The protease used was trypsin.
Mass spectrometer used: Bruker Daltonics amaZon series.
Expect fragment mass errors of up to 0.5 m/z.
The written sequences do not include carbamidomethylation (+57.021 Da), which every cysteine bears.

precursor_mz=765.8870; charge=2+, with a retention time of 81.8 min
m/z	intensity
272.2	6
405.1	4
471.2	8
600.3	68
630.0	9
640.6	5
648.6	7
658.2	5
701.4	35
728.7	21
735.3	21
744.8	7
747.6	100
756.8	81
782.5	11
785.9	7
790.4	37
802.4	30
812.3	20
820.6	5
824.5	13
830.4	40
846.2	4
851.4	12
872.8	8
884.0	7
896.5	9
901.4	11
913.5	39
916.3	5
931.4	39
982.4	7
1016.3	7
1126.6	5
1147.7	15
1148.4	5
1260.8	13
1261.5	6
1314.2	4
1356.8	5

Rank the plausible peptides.
NGVIMDVTTPEQAR (0.99)

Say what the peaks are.
600.3 y5; 701.4 y6 +T; 802.4 y7 +T; 901.4 y8 +V; 1016.3 y9 +D; 1260.8 y11 +IM; 830.4 b8; 931.4 b9 +T; 812.3 b8-H2O; 913.5 b9-H2O; 756.8 prec-H2O++

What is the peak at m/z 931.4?
That peak, m/z 931.4, is b9: the first 9 residues (NGVIMDVTT), charge 1+.